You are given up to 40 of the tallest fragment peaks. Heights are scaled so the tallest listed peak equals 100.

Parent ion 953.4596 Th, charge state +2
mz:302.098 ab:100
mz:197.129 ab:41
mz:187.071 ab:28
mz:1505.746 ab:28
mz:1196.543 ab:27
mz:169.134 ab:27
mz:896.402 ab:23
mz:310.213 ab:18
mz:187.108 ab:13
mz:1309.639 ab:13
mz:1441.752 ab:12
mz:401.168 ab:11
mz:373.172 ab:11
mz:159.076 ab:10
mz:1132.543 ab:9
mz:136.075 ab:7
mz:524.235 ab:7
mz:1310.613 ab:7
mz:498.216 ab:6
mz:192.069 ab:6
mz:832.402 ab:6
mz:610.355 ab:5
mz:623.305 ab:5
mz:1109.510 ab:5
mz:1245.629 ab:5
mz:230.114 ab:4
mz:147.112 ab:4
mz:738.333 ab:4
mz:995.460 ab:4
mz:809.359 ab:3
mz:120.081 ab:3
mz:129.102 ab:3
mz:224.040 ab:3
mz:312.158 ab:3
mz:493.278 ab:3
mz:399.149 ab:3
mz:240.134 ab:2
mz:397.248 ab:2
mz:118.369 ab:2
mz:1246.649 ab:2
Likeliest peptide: DADVPVISNVSADVM(+15.99)TEK
Reliability: 99%
Chemical formula: C79H132N20O32S; Calculated mass: 1904.9037 Da; Precursor error: +0.5 ppm; Matched intensity: 90%; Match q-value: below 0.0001; Source protein: Malonyl CoA-acyl carrier protein transacylase (fabD, P71019); Location: 223-240; Species: Bacillus subtilis; Residues the ladder does not order: D1-A2, M15-E17
Labelled peaks: 129.102 = y_1-18, 147.112 = y_1, 159.076 = a_2, 169.134 = internal VP-28, 187.071 = b_2, 187.108 = internal VS, 197.129 = internal VP, 302.098 = b_3, 310.213 = internal PVI, 373.172 = a_4, 401.168 = b_4, 498.216 = b_5, 524.235 = y_4, 610.355 = internal PVISNV, 623.305 = y_5, 738.333 = y_6, 809.359 = y_7, 832.402 = y_8-64, 896.402 = y_8, 995.460 = y_9, 1109.510 = y_10, 1132.543 = y_11-64, 1196.543 = y_11, 1245.629 = y_12-64, 1309.639 = y_12, 1441.752 = y_14-64, 1505.746 = y_14

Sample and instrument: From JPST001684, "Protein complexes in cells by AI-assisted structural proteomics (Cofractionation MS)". Species sampled: Bacillus subtilis subsp. subtilis str. 168. The sample: strain: 168. Enzymatic digestion was performed using trypsin. Instrument used: Q Exactive.